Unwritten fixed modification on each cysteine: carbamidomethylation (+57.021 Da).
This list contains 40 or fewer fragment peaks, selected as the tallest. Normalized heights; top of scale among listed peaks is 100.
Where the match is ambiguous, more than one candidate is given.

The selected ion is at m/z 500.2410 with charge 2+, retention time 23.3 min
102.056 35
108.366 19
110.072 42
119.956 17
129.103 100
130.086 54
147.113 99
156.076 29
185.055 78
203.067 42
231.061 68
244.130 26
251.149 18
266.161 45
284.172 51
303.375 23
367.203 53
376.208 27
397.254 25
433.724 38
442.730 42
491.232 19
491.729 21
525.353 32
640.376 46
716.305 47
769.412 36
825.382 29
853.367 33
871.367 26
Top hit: DDEDKIHK, 99%
Modified residues: none | Chemical formula: C41H66N12O17 | Monoisotopic mass: 998.4669 Da | Precursor error: +0.6 ppm | Cleavages seen: 7 of 7 | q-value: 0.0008 | Observed mass: 998.467 Da | Stretches of unproven order: none
Fragment annotation:
102.056 35 imm. E
108.366 19 unassigned
110.072 42 imm. H
119.956 17 unassigned
129.103 100 y_1-H2O
130.086 54 y_1-NH3
147.113 99 y_1
156.076 29 unassigned
185.055 78 unassigned
203.067 42 a_2
231.061 68 b_2
244.130 26 internal DK
251.149 18 internal IH
266.161 45 y_2-H2O
284.172 51 y_2
303.375 23 unassigned
367.203 53 unassigned
376.208 27 y_6-H2O²⁺
397.254 25 y_3
433.724 38 y_7-H2O²⁺
442.730 42 y_7²⁺
491.232 19 prec-H2O²⁺
491.729 21 prec-NH3²⁺
525.353 32 y_4
640.376 46 y_5
716.305 47 b_6
769.412 36 y_6
825.382 29 unassigned
853.367 33 b_7
871.367 26 unassigned

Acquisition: The peptides come from proteins digested with trypsin. Run on Q Exactive, fragmented with HCD.